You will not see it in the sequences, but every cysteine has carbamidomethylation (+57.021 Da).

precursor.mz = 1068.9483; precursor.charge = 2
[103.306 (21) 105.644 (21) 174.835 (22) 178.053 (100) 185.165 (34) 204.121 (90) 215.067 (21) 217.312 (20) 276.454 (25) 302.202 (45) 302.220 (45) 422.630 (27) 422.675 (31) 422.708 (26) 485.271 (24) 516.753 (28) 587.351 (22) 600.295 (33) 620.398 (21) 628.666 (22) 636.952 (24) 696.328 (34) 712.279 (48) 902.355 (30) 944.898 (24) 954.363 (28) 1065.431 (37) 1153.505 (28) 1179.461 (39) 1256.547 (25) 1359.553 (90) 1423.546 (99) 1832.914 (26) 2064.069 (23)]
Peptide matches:
#1 LVGGGESNPM(+15.99)NYNSYM(+15.99)DEK (prob. 0.90)
Modified residues: oxidation on M10 and oxidation on M16 | Molecular formula: C88H133N23O35S2 | Matched intensity: 35% | Bond coverage: 4 of 18 | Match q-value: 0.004 | Protein: Friend leukemia integration 1 transcription factor (FLI1, Q01543) | Protein's organism: Homo sapiens | Neutral mass: 2135.882 Da | Order not fixed by the main ion series: L1-S7, P9-M10, N11-Y12, N13-K19
What each peak is: y7+ = 902.355 | y9+ = 1179.461 | y11+ = 1423.546 | y11++ = 712.279 | b7+ = 600.295 | y11-CH4SO+ = 1359.553 | y17-NH3++ = 954.363 | b8-H2O+ = 696.328 | a2+ = 185.165

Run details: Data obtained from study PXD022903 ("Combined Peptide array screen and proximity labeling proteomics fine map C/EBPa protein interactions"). The sample was prepared from Homo sapiens. Conditions of this sample: strain: NB4; material: cells; extract: neutravidin pulldown of biotinylated proteins; method: BioID, label-free DDA, Q Exactive HF-X. Enzymatic digestion was performed using trypsin. Fragmentation by HCD.